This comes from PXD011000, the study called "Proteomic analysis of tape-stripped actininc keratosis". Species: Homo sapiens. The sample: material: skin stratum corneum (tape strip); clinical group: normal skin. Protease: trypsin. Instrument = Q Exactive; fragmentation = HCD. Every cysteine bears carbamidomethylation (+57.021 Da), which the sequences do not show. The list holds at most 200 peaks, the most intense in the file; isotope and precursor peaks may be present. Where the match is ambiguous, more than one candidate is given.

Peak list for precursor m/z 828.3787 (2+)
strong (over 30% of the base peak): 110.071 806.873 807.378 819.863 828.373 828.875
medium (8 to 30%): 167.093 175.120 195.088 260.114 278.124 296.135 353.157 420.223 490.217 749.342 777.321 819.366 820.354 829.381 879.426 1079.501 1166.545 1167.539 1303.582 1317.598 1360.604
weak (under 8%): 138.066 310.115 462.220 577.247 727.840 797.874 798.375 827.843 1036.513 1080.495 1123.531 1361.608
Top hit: ASHGHSAESSR[Deamidated]QSGTR
P(correct): 0.98
Monoisotopic mass: 1654.7408 Da
Mass error: +1.3 ppm
Backbone bonds with an ion: 8 of 15
Fragment ions:
p^2+	828.37
p^2+ isotope	828.88
Imm-H	110.07
p-NH3^2+	819.86
b3	296.14
y11	1166.55
b5	490.22
HG internal	195.09
b4	353.16
y14^2+	749.34
b3-H2O	278.12
HG-CO internal	167.09
y10	1079.50
y13	1360.60
y11 isotope	1167.54
p^2+ 2nd isotope	829.38
y8	879.43
y12	1303.58
b8	777.32
y4	420.22
p-H2O^2+	819.37
y1	175.12
a5	462.22
b6	577.25
y13 isotope	1361.61